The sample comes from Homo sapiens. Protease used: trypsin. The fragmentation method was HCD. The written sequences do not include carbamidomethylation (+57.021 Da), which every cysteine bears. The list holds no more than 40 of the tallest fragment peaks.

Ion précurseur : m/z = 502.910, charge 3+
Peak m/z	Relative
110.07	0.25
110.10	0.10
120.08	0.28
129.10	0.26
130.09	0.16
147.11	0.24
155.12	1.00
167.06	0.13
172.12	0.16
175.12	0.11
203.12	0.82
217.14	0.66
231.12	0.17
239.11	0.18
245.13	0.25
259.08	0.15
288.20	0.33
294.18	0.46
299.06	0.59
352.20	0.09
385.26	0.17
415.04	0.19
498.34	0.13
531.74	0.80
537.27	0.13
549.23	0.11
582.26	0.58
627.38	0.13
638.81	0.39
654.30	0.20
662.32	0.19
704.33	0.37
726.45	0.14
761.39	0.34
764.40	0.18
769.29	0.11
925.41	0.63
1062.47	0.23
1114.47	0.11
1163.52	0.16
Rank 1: VMITHCN[Deamidated]LNEFK (95%)
Modifications: deamidation on N7; Elemental formula: C65H103N17O20S2; Intensity explained: 61%; Bond coverage: 8 of 11; Protein: N-acetylgalactosaminyltransferase 7 (GALNT7, Q86SF2); Position in protein: 595-606; Organism: Homo sapiens
Peaks accounted for: 147.11 -> y1, 294.18 -> y2, 537.27 -> y4, 925.41 -> y7, 1062.47 -> y8, 531.74 -> y8++, 1163.52 -> y9, 582.26 -> y9++, 638.81 -> y10++, 704.33 -> y11++, 231.12 -> b2, 129.10 -> y1-H2O, 130.09 -> y1-NH3, 203.12 -> a2, 217.14 -> int. MI-CO, 239.11 -> int. TH, 245.13 -> int. MI, 352.20 -> int. ITH, 110.07 -> Imm-H, 120.08 -> Imm-F